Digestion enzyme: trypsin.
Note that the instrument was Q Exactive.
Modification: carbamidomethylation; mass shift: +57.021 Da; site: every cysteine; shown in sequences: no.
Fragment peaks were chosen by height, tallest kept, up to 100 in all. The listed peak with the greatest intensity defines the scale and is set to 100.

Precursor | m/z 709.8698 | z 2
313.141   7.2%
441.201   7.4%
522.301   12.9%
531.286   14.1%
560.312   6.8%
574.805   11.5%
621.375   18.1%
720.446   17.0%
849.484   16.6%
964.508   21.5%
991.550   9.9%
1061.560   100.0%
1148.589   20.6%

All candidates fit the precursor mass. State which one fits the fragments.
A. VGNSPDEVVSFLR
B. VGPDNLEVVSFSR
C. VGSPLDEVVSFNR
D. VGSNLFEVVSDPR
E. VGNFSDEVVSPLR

A. Count of matched b and y ions: 9 for A, 0 for B, 0 for C, 2 for D and 2 for E.

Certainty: 99%
Labelled peaks: {"441.201": "int. PDEV", "522.301": "y4", "531.286": "y9++", "574.805": "y10++", "621.375": "y5", "720.446": "y6", "849.484": "y7", "964.508": "y8", "1061.560": "y9", "1148.589": "y10"}